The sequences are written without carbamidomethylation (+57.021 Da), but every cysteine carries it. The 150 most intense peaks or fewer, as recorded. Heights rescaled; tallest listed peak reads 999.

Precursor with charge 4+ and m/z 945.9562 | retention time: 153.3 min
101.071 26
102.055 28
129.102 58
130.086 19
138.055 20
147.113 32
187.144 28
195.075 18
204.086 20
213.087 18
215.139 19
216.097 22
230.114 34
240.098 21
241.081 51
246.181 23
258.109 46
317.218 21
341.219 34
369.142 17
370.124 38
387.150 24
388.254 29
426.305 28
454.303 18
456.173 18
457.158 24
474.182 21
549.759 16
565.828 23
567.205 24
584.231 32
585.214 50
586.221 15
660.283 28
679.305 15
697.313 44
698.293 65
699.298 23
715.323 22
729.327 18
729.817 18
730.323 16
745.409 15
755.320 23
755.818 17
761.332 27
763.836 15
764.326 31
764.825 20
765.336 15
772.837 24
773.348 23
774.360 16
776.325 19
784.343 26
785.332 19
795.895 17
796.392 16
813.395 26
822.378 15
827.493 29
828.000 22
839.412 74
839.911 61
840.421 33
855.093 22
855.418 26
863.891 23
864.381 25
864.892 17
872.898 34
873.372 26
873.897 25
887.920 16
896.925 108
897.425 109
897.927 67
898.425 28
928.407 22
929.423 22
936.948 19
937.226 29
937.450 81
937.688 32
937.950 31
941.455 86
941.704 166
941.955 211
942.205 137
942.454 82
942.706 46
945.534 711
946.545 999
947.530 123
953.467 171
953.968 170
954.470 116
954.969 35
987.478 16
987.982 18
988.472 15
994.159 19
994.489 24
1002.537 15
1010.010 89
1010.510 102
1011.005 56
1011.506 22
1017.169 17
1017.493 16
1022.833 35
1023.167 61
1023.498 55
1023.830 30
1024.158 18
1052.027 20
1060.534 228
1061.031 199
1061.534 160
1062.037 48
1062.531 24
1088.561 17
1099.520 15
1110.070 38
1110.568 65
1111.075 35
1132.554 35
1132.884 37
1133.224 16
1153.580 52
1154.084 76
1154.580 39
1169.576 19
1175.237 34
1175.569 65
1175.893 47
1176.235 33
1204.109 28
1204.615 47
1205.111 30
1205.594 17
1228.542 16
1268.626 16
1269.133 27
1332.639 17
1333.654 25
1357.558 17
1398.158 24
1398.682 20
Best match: QEESQISGKEEETSVTILDSSEEDKEKEEVAAVK (almost certain)
Modifications: none | Chemical formula: C156H258N40O68 | Theoretical neutral mass: 3779.7960 Da | Matched intensity: 58% | Bond coverage: 22 of 33 | Protein match: Sperm surface protein Sp17 (SPA17, Q15506) | Location: 87-120 | Species: Homo sapiens | Observed mass: 3779.796 Da
Fragment matches: a1 at 101.071 | imm(E) at 102.055 | y1-H2O at 129.102 | y1-NH3 at 130.086 | y1 at 147.113 | int(TI-CO) at 187.144 | int(TI) at 215.139 | int(SQ) at 216.097 | a2 at 230.114 | b2-H2O at 240.098 | b2-NH3 at 241.081 | y2 at 246.181 | b2 at 258.109 | y3 at 317.218 | int(VAAV) at 341.219 | b3-H2O at 369.142 | b3-NH3 at 370.124 | b3 at 387.150 | y4 at 388.254 | b4-H2O at 456.173 | b4-NH3 at 457.158 | b4 at 474.182 | b10-H2O^2 at 549.759 | y10^2 at 565.828 | b5-H2O at 584.231 | b5-NH3 at 585.214 | b5-NH3+i at 586.221 | b6-H2O at 697.313 | b6-NH3 at 698.293 | b6-NH3+i at 699.298 | b6 at 715.323 | b13-H2O^2 at 729.327 | b13-NH3^2 at 729.817 | b13-NH3^2+i at 730.323 | y7 at 745.409 | b14-H2O^2 at 772.837 | b7-H2O at 784.343 | b7-NH3 at 785.332 | y14^2 at 795.895 | y14^2+i at 796.392 | b15-H2O^2 at 822.378 | y15^2 at 839.412 | y15^2+i at 839.911 | b16-H2O^2 at 872.898 | y16-H2O^2 at 887.920 | y16^2 at 896.925 | y16^2+i at 897.425 | y16^2+2i at 897.927 | y16^2+3i at 898.425 | precursor-H2O^4 at 941.455 | precursor-NH3^4 at 941.704 | precursor-NH3^4+i at 941.955 | precursor-NH3^4+2i at 942.205 | precursor-NH3^4+3i at 942.454 | y17^2 at 953.467 | y17^2+i at 953.968 | y17^2+2i at 954.470 | y17^2+3i at 954.969 | b9 at 987.478 | y9 at 1002.537 | y18^2 at 1010.010 | y18^2+i at 1010.510 | y18^2+2i at 1011.005 | y18^2+3i at 1011.506 | y28^3 at 1022.833 | y28^3+i at 1023.167 | y28^3+2i at 1023.498 | y28^3+3i at 1023.830 | y19-NH3^2 at 1052.027 | y19^2 at 1060.534 | y19^2+i at 1061.031 | y19^2+2i at 1061.534 | y19^2+3i at 1062.037 | y20^2 at 1110.070 | y20^2+i at 1110.568 | y20^2+2i at 1111.075 | y21^2 at 1153.580 | y21^2+i at 1154.084 | y21^2+2i at 1154.580 | y32^3 at 1175.237 | y32^3+i at 1175.569 | y22^2 at 1204.109 | y22^2+i at 1204.615 | y22^2+2i at 1205.111 | b11-NH3 at 1228.542 | y23^2 at 1268.626 | y23^2+i at 1269.133

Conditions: Material from Homo sapiens was analysed. Sample conditions: material: ejaculated spermatozoa. enzyme=trypsin. Fragmented by HCD.